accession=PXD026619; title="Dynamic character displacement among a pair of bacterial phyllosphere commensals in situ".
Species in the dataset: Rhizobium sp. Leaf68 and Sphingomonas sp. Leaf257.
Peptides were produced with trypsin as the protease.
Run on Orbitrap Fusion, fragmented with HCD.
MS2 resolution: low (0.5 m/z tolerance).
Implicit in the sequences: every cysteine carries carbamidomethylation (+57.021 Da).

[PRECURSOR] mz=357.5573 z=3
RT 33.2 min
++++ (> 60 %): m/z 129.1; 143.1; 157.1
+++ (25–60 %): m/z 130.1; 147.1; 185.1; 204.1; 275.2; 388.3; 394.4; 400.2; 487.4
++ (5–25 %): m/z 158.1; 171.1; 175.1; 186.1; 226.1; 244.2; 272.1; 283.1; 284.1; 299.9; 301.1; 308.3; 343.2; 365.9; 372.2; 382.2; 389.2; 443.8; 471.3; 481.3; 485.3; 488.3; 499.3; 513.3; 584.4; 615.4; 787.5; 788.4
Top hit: LAVGDKVIAGK
Confidence: 99%
Not ruled out: none close
Modified residues: none; Molecular formula: C48H87N13O14; Mass error: +0.5 ppm; Explained intensity: 62%; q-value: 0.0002
Ions assigned: y1-H2O 129.1 | y1 147.1 | a2 157.1 | b2 185.1 | y2 204.1 | y5 2+ 244.2 | y3 275.2 | y6 2+ 308.3 | y7 2+ 365.9 | y4 388.3 | y4 iso1 389.2 | y8 2+ 394.4 | y9 2+ 443.8 | y5 487.4 | y5 iso1 488.3 | b6 584.4 | y6 615.4 | y8 787.5 | y8 iso1 788.4